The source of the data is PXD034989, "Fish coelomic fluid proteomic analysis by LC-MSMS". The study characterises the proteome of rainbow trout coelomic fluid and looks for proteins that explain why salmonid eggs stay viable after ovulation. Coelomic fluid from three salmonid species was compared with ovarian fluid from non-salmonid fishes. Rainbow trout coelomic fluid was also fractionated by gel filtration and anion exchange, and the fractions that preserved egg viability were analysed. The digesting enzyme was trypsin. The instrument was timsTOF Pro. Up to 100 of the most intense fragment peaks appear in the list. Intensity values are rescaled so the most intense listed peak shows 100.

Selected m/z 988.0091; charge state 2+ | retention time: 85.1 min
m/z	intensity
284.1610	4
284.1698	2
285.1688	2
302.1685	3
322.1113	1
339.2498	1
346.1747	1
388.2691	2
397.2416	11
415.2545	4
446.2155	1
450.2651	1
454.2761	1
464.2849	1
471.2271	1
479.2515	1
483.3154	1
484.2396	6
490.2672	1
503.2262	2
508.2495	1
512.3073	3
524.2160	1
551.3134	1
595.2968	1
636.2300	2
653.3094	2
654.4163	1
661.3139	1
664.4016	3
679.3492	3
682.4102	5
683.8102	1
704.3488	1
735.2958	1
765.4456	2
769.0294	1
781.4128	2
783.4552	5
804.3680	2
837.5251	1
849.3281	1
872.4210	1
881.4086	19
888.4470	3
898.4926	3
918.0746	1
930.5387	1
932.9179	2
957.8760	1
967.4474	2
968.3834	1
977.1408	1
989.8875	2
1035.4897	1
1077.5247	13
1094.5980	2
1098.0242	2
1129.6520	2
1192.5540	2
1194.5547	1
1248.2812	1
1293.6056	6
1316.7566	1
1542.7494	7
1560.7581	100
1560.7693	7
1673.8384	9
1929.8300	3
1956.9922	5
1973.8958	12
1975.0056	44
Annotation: 653.3094 (y5), 881.4086 (y7 +PM), 1077.5247 (y9 +PV), 1192.5540 (y10 +D), 1293.6056 (y11 +T), 1560.7581 (y14 +PGL), 1673.8384 (y15 +L), 302.1685 (b3 +SLT), 415.2545 (b4 +L), 512.3073 (b5 +P), 682.4102 (b7 +GL), 783.4552 (b8 +T), 898.4926 (b9 +D), 1094.5980 (b11 +PV), 1542.7494 (y14-H2O), 284.1610 (b3-H2O), 397.2416 (b4-H2O), 551.3134 (b6-H2O), 664.4016 (b7-H2O), 765.4456 (b8-H2O), 654.4163 (a7), 1975.0056 (precursor), 484.2396 (internal-PGLTD), 636.2300 (internal-PMYED), 735.2958 (internal-PMYEDV)
Likeliest peptide: SLTLPGLTDPVPMYEDVK
Estimated confidence: probable, 90%
Chemical formula: C89H143N19O29S
Theoretical neutral mass: 1974.0020 Da
Mass error: +0.8 ppm
Share of listed intensity explained: 74%
Bonds covered: 8 of 17
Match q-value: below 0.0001
Order not fixed by the main ion series: S1-T3, G6-L7, P10-V11, P12-M13, Y14-K18